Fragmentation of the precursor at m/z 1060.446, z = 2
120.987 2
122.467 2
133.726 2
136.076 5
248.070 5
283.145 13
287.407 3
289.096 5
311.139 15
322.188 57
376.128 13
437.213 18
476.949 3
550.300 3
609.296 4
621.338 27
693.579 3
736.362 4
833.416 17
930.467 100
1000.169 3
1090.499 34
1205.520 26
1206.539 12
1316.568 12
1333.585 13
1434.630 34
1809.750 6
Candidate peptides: {"YFSC[Carbamidomethyl]QTQDC[Carbamidomethyl]PPDAIDFR": "99%"}
Molecular formula: C91H130N24O31S2
Calculated monoisotopic mass: 2118.8775 Da
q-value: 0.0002
Taxon: Trichoplusia ni
Fragment assignments:
m/z 930.467: y8
m/z 322.188: y2
m/z 1434.630: y12
m/z 1090.499: y9
m/z 621.338: y5
m/z 1205.520: y10
m/z 437.213: y3
m/z 833.416: y7
m/z 311.139: b2
m/z 376.128: SC[Carbamidomethyl]Q internal
m/z 283.145: a2
m/z 1333.585: y11
m/z 1316.568: y11-NH3
m/z 1809.750: y15
m/z 248.070: SC[Carbamidomethyl] internal
m/z 136.076: immonium Y
m/z 289.096: C[Carbamidomethyl]Q internal
m/z 736.362: y6
m/z 550.300: y4

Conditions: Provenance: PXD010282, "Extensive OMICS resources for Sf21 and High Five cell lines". Species listed for the study: Spodoptera frugiperda and Trichoplusia ni. Sample details: strain: High Five; material: cells; extract: tryptic peptides, high pH reversed-phase prefractionated; method: MaxQuant Andromeda peak list, HCD FTMS. Digest: trypsin. Fragments with a clear isotope pattern were recalculated as singly charged ions.